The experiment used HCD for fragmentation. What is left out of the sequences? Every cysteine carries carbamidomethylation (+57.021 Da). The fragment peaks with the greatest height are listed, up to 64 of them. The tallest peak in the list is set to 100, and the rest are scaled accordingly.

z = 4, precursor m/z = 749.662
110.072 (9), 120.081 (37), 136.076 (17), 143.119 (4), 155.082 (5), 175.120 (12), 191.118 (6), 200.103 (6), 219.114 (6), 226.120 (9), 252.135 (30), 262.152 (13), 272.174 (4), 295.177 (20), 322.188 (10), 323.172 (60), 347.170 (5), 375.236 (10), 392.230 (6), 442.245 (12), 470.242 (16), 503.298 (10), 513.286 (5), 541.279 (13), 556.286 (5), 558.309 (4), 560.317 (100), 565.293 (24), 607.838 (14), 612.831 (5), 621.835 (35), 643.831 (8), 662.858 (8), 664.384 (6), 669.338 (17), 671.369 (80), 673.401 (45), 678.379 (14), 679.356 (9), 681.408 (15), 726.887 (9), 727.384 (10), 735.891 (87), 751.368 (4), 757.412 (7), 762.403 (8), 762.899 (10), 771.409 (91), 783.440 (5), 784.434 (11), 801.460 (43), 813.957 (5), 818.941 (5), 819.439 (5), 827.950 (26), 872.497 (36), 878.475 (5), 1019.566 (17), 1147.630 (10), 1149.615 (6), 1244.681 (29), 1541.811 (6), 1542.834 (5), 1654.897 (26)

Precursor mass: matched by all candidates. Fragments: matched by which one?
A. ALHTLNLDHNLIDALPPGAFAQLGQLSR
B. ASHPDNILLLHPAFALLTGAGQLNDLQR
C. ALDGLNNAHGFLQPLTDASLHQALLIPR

ALHTLNLDHNLIDALPPGAFAQLGQLSR (A). Ion types: b and y; matched: 22 for A, 4 for B and 3 for C.

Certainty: 0.99
What each peak is:
110.072,H immonium
120.081,F immonium
155.082,internal PG
175.120,y1
191.118,internal AF-CO
200.103,internal AQ
219.114,internal AF
226.120,internal PGA
252.135,internal PPG
262.152,y2
322.188,b3
323.172,internal PPGA
347.170,internal FAQ
375.236,y3
392.230,y7-H2O(2+)
470.242,internal PPGAF
503.298,y4
541.279,internal PPGAFA
556.286,b10-H2O(2+)
560.317,y5
565.293,b10(2+)
612.831,b11-H2O(2+)
621.835,b11(2+)
662.858,y13-NH3(2+)
671.369,y13(2+)
673.401,y6
678.379,b12(2+)
726.887,b13-H2O(2+)
727.384,b13-NH3(2+)
735.891,b13(2+)
762.403,b14-H2O(2+)
762.899,b14-NH3(2+)
771.409,b14(2+)
784.434,y7-NH3
801.460,y7
818.941,b15-H2O(2+)
819.439,b15-NH3(2+)
827.950,b15(2+)
872.497,y8
878.475,b8
1019.566,y9
1147.630,y11
1244.681,y12
1541.811,b14
1654.897,b15